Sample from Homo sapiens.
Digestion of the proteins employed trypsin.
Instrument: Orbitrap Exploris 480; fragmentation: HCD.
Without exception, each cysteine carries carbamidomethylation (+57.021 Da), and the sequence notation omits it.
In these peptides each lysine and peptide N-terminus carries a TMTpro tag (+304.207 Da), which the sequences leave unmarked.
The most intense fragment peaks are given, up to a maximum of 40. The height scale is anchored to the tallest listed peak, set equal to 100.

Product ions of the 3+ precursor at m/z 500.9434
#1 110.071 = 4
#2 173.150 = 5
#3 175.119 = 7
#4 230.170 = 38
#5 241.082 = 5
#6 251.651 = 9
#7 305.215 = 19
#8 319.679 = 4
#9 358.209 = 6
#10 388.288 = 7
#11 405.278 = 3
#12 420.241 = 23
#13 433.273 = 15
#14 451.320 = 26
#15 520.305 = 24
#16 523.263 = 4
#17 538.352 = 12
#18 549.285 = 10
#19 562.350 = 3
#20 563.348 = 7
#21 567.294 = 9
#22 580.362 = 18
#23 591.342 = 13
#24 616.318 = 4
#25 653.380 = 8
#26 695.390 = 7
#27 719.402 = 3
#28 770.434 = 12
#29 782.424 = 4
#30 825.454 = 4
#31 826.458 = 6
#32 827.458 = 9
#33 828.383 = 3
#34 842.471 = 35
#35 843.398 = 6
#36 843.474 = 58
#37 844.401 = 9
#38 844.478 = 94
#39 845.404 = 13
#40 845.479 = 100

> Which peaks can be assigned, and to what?
451.320 [y1+], 520.305 [b2+], 305.215 [whole tag], 433.273 [b1+], 591.342 [b3+], 538.352 [y2+], 653.380 [y3+], 563.348 [a3+], 782.424 [y4+], 405.278 [a1+], 719.402 [b4+]

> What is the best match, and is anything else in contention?
QSAQEDSK, probability 99%

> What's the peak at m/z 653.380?
You are looking at y3+ at m/z 653.380, which corresponds to the last 3 residues (DSK), charge 1+.

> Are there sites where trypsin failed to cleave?
Missed sites: 0.